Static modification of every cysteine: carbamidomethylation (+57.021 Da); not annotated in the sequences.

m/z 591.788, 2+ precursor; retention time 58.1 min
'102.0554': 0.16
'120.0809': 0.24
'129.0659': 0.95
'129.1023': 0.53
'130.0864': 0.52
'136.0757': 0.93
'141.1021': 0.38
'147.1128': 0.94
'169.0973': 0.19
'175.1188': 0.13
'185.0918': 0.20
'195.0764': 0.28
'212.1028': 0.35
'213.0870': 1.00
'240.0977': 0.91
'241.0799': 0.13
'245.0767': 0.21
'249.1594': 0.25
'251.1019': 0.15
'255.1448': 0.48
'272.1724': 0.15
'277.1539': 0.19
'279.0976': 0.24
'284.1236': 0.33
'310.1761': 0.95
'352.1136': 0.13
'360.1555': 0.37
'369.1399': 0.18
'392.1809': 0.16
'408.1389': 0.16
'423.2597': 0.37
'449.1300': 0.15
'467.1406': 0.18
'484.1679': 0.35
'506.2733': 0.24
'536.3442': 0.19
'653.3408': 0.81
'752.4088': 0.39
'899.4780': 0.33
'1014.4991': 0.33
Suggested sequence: [Gln->pyro-Glu]-QQEDYLLYK
Confidence in the match: 0.99
Runners-up: none close
Intensity explained: 46% | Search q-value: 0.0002 | Species: Homo sapiens
Assignments: 102.0554 (E immonium), 129.1023 (y1-H2O), 130.0864 (y1-NH3), 136.0757 (Y immonium), 147.1128 (y1), 212.1028 (a2), 240.0977 (b2), 310.1761 (y2), 352.1136 (b3-NH3), 369.1399 (b3), 392.1809 (int DYL), 408.1389 (int EDY), 423.2597 (y3), 467.1406 (b4-NH3), 484.1679 (b4), 536.3442 (y4)
Looks chimeric with: APDFVFYAPR/2 at m/z 591.80, with 169.0973 (b2), 175.1188 (y1), 272.1724 (y2), 284.1236 (b3), 506.2733 (y4), 653.3408 (y5), 752.4088 (y6), 899.4780 (y7), 1014.4991 (y8)

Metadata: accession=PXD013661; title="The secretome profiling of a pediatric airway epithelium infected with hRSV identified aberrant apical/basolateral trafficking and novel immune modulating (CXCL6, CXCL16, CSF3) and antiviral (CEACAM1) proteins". The sample was sourced from Homo sapiens. Conditions of this sample: material: well-differentiated pediatric bronchial epithelial cell culture secretome; time: 96 hours post-infection. The peptides result from digestion with trypsin. Fragmentation was carried out by HCD, with Q Exactive as the instrument.